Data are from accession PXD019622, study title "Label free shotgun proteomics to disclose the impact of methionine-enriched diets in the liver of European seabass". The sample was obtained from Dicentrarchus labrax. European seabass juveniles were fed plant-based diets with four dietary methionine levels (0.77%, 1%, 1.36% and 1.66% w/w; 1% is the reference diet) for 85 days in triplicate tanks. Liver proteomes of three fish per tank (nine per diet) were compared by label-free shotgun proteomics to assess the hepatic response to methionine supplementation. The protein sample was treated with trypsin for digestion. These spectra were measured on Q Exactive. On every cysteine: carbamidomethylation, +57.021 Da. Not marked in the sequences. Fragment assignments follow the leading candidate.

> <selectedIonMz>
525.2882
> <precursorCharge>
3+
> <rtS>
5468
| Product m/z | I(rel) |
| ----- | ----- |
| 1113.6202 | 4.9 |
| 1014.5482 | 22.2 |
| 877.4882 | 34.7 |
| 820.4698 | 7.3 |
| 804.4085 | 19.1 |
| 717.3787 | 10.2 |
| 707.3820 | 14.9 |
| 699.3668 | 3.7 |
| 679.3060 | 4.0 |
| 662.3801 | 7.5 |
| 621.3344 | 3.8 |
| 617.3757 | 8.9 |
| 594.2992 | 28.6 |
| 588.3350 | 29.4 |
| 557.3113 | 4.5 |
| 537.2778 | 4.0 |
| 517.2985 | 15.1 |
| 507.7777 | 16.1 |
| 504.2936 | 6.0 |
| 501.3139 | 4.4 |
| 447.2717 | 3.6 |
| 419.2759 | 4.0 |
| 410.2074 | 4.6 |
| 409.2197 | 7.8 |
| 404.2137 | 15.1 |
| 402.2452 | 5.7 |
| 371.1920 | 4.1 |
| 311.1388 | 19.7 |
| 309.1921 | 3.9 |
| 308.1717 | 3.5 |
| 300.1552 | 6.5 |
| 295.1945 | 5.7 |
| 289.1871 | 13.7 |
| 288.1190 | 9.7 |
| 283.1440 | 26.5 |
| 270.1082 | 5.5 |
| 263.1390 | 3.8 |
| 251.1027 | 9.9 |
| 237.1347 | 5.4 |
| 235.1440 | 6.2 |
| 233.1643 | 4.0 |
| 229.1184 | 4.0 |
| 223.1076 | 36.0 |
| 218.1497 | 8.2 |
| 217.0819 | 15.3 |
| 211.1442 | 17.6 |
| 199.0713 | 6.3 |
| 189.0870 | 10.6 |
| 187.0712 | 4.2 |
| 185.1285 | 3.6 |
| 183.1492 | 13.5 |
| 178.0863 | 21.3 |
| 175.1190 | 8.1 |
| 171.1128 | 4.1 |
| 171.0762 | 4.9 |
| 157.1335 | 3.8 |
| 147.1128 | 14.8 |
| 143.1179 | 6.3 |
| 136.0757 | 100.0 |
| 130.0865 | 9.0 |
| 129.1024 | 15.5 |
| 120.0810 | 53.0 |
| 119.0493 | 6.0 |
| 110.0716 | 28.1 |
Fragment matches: {"y1 +R": 175.1190, "y3 +FS": 409.2197, "y4 +Q": 537.2778, "y5 +G": 594.2992, "y6 +I": 707.3820, "y7 +L": 820.4698, "y8 +G": 877.4882, "y9 +H": 1014.5482, "y9^2": 507.7777, "y10 +V": 1113.6202, "y10^2": 557.3113, "y12^2 +PL": 662.3801, "b2 +YS": 251.1027, "a2": 223.1076, "int GL-CO": 143.1179, "int GL": 171.1128, "int PL-CO": 183.1492, "int PL": 211.1442, "int VH": 237.1347, "int HGL": 308.1717, "int PLVH": 447.2717, "int PLVHG": 504.2936, "int PLVHGL": 617.3757, "imm. H": 110.0716, "imm. F": 120.0810, "imm. Y": 136.0757}
Putative peptide: YSPLVHGLIGQFSR
Confidence in the match: very high
Other contenders: n/a
Formula: C73H112N20O19 | Error: +1.0 ppm | Share of listed intensity explained: 56% | Bond coverage: 10 of 13 | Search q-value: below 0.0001 | Source protein: Inter-alpha-trypsin inhibitor heavy chain 2 (itih2, A0A8C4NZU9) | Position in protein: 866-879 | Organism: Dicentrarchus labrax
Likely interfering peptide: FYVADTASEALDAAK/3 at m/z 524.59, with y1 147.1128, y2 218.1497, y3 289.1871, b2 311.1388, y4 404.2137, b3 410.2074, y5 517.2985, y6 588.3350, y7 717.3787, y8 804.4085